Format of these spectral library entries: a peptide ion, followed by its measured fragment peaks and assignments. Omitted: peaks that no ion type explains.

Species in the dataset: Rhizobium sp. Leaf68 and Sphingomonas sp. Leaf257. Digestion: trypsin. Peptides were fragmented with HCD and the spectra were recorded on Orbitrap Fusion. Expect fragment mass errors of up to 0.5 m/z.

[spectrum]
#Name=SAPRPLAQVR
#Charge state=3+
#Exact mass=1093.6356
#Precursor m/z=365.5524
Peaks
131.1;0.786 a2
157.1;0.055 y1-H2O
158.0;0.090 y1-NH3
159.0;0.171 b2
175.1;0.247 y1
237.2;0.076 y4++
274.3;0.060 y2
342.2;0.052 y6++
385.2;0.046 y3-NH3
420.5;0.091 y7++
469.0;1.000 y8++
473.3;0.108 y4
474.3;0.045 y4 isotope
666.4;0.052 y6-NH3
683.5;0.491 y6
684.4;0.192 y6 isotope
Match probability: 0.99

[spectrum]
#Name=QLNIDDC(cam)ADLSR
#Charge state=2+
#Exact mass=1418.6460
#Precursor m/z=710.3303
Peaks
175.1;0.145 y1
214.2;0.497 a2
224.1;0.247 b2-H2O
242.2;0.336 b2
262.1;0.172 y2
338.2;0.184 b3-H2O
339.2;0.868 b3-NH3
356.2;0.217 b3
375.2;0.324 y3
451.3;0.122 b4-H2O
452.2;0.177 b4-NH3
490.2;0.177 y4
561.3;0.214 y5
566.2;0.094 b5-H2O
567.3;0.129 b5-NH3
701.4;1.000 precursor-H2O++
721.4;0.485 y6
836.3;0.485 y7
837.4;0.185 y7 isotope
951.4;0.995 y8
952.3;0.302 y8 isotope
1064.5;0.193 y9
Match probability: 0.99

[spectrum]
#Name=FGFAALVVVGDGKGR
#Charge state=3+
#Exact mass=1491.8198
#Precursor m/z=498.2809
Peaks
120.2;1.000 imm F
157.2;0.040 y1-H2O
177.1;0.103 a2
205.1;0.151 b2
344.8;0.099 y7++ or b7-H2O++
352.2;0.058 b3
394.3;0.113 y8++ or b8-H2O++
403.3;0.038 b8++
417.3;0.206 y4
443.8;0.121 y9++ or b9-H2O++
500.5;0.080 y10++
532.3;0.058 y5
535.9;0.097 y11++
571.4;0.106 y12++
589.3;0.449 y6
590.3;0.062 y6 isotope
673.5;0.044 y14++
688.4;0.425 y7
689.4;0.078 y7 isotope
787.5;0.442 y8
788.5;0.084 y8 isotope
886.5;0.176 y9
887.5;0.043 y9 isotope
999.6;0.045 y10
Match probability: 0.99